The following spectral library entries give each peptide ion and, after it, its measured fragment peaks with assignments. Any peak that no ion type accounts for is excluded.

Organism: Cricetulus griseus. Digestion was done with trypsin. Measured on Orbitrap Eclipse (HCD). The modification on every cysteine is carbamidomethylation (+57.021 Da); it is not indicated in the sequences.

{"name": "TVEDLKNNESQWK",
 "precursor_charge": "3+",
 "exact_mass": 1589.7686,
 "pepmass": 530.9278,
 "peak_mz": [159.092, 173.128, 201.123, 333.194, 517.259, 548.283, 573.801, 686.834, 687.336, 695.833, 696.331, 905.423],
 "rel_int": [11, 100, 39, 7, 8, 9, 19, 10, 16, 23, 26, 20],
 "annotation": ["imm. W", "a2+", "b2+", "y2+", "y8++", "y4+", "y9++", "y11-H2O++", "y11-H2O++ M+1", "y11++", "y11++ M+1", "y7+"]}
Match probability: 0.99